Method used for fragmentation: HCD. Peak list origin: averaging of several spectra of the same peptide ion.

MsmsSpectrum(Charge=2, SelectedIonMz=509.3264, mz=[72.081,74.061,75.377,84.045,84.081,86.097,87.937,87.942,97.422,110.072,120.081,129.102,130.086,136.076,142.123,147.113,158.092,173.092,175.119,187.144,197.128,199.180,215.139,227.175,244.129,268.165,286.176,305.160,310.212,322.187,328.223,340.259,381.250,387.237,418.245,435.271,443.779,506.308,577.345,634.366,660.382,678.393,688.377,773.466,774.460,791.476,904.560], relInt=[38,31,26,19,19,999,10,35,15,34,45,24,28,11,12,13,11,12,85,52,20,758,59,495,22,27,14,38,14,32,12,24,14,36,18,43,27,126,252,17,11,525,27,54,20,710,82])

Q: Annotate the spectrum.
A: 175.119 (y1 +R), 322.187 (y2 +F), 435.271 (y3 +L), 506.308 (y4 +A), 577.345 (y5 +A), 678.393 (y6 +T), 791.476 (y7 +L), 904.560 (y8 +L), 227.175 (b2 +LL), 340.259 (b3 +L), 158.092 (y1-NH3), 305.160 (y2-NH3), 418.245 (y3-NH3), 660.382 (y6-H2O), 773.466 (y7-H2O), 387.237 (y7-H2O^2+), 443.779 (y8-H2O^2+), 199.180 (a2), 173.092 (int TA), 187.144 (int LT-CO), 197.128 (int LT-H2O), 215.139 (int LT), 244.129 (int TAA), 268.165 (int LTA-H2O), 286.176 (int LTA), 310.212 (int LLT-H2O), 328.223 (int LLT), 74.061 (imm. T), 86.097 (imm. L/I), 120.081 (imm. F), 774.460 (y7-H2O M+1)

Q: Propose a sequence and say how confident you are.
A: LLLTAALFR
Confidence in the match: very strong
Could also be: nothing close

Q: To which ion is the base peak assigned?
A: Assignment for m/z 86.097: imm. L/I, i.e. the immonium ion of leucine or isoleucine.

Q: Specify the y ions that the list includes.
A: y1, y2, y3, y4, y5, y6, y7 and y8.

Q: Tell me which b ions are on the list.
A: b2 and b3.